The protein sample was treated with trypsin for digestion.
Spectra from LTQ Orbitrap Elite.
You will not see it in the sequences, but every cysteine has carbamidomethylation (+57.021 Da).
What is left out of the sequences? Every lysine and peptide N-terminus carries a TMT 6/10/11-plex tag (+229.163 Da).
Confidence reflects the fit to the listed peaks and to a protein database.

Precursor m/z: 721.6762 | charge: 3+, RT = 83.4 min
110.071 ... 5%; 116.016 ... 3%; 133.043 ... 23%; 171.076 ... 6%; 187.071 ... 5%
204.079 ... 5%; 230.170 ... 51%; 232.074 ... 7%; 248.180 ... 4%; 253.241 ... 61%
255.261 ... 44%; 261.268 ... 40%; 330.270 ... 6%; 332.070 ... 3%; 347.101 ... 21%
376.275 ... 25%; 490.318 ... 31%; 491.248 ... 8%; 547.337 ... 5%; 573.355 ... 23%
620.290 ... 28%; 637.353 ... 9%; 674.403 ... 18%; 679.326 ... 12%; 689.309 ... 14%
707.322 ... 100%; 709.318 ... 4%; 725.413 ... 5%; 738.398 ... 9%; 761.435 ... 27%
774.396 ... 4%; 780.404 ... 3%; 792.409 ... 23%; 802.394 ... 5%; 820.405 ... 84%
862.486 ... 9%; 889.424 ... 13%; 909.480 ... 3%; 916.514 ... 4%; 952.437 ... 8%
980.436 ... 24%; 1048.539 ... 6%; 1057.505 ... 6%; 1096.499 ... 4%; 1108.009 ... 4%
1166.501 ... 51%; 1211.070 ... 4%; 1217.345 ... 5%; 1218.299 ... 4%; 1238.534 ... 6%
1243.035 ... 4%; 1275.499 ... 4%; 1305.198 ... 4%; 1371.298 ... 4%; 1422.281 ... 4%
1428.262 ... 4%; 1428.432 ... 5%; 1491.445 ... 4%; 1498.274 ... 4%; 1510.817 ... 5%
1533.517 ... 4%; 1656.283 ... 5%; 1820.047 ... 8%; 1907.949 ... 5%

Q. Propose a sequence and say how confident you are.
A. TCESICADATSTM(+15.99)NK
Probability correct: 99%
Alternatives: none in contention

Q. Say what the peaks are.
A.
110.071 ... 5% unassigned; 116.016 ... 3% unassigned; 133.043 ... 23% Imm-C(cam); 171.076 ... 6% unassigned; 187.071 ... 5% internal AD
204.079 ... 5% internal CA-CO; 230.170 ... 51% intact tag; 232.074 ... 7% internal CA; 248.180 ... 4% unassigned; 253.241 ... 61% unassigned
255.261 ... 44% unassigned; 261.268 ... 40% unassigned; 330.270 ... 6% unassigned; 332.070 ... 3% unassigned; 347.101 ... 21% internal CAD
376.275 ... 25% y1; 490.318 ... 31% y2; 491.248 ... 8% b2; 547.337 ... 5% unassigned; 573.355 ... 23% y3-CH4SO
620.290 ... 28% b3; 637.353 ... 9% y3; 674.403 ... 18% y4-CH4SO; 679.326 ... 12% a4; 689.309 ... 14% b4-H2O
707.322 ... 100% b4; 709.318 ... 4% unassigned; 725.413 ... 5% unassigned; 738.398 ... 9% y4; 761.435 ... 27% y5-CH4SO
774.396 ... 4% unassigned; 780.404 ... 3% unassigned; 792.409 ... 23% a5; 802.394 ... 5% b5-H2O; 820.405 ... 84% b5
862.486 ... 9% y6-CH4SO; 889.424 ... 13% unassigned; 909.480 ... 3% unassigned; 916.514 ... 4% unassigned; 952.437 ... 8% a6
980.436 ... 24% b6; 1048.539 ... 6% y8-CH4SO; 1057.505 ... 6% unassigned; 1096.499 ... 4% unassigned; 1108.009 ... 4% unassigned
1166.501 ... 51% b8; 1211.070 ... 4% unassigned; 1217.345 ... 5% unassigned; 1218.299 ... 4% unassigned; 1238.534 ... 6% unassigned
1243.035 ... 4% unassigned; 1275.499 ... 4% unassigned; 1305.198 ... 4% unassigned; 1371.298 ... 4% unassigned; 1422.281 ... 4% unassigned
1428.262 ... 4% unassigned; 1428.432 ... 5% unassigned; 1491.445 ... 4% unassigned; 1498.274 ... 4% unassigned; 1510.817 ... 5% unassigned
1533.517 ... 4% unassigned; 1656.283 ... 5% unassigned; 1820.047 ... 8% unassigned; 1907.949 ... 5% unassigned

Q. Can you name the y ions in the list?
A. y1, y2, y3 and y4.

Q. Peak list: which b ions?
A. b2, b3, b4, b5, b6 and b8.

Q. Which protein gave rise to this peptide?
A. Uncharacterized protein (AM593_03136, A0A3L5TVG6), residues 64 to 78; the same sequence is also encoded elsewhere (other genes: 1).